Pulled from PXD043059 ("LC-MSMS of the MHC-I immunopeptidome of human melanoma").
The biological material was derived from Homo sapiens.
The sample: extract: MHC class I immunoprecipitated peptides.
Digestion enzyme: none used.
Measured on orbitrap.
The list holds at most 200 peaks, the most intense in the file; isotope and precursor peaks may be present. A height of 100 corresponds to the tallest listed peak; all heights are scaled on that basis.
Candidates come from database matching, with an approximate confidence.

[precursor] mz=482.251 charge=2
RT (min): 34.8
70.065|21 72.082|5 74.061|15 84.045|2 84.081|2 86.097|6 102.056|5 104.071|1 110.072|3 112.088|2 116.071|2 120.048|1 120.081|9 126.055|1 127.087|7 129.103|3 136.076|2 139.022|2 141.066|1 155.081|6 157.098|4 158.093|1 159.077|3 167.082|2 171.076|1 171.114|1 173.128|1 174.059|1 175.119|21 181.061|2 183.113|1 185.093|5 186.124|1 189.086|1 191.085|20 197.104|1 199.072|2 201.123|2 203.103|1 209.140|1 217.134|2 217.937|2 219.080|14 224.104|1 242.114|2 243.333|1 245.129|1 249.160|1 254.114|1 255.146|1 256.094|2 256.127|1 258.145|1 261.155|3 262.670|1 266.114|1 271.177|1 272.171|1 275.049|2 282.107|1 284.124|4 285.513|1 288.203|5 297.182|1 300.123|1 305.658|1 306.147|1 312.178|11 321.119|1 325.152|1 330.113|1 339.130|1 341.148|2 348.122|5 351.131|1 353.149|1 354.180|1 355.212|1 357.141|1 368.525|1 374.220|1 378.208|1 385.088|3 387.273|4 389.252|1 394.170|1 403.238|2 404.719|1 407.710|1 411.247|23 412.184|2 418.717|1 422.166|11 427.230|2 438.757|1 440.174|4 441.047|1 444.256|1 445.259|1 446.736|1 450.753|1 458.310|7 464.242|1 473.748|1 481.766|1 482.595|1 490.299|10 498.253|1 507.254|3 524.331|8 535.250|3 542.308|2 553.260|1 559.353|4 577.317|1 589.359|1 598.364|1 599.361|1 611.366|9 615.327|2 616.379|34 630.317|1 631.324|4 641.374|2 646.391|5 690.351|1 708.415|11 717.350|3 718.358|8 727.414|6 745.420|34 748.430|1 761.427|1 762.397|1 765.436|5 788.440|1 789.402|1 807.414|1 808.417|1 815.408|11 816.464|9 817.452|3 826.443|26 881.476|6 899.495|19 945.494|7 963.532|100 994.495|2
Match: M[Oxidation]AEGTAVLR, probability 99%
Calculated monoisotopic mass: 962.4855 Da
Explained intensity: 33%
Cleavages seen: 8 of 8
Source protein: MOB-like protein phocein (MOB4, Q9Y3A3)
Species: Homo sapiens
Observed mass: 962.487 Da
Stretches of unproven order: none
Assigned peaks:
175.119 y1
288.203 y2
387.273 y3
458.310 y4
559.353 y5
616.379 y6
745.420 y7
816.464 y8
219.080 b2
348.122 b3
158.093 y1-NH3
271.177 y2-NH3
598.364 y6-H2O
727.414 y7-H2O
155.081 b2-CH4SO
284.124 b3-CH4SO
330.113 b3-H2O
341.148 b4-CH4SO
120.048 a1
191.085 a2
72.082 Imm-V
74.061 Imm-T
84.045 Imm-E-H2O
86.097 Imm-L/I
102.056 Imm-E
112.088 Imm-R-NH3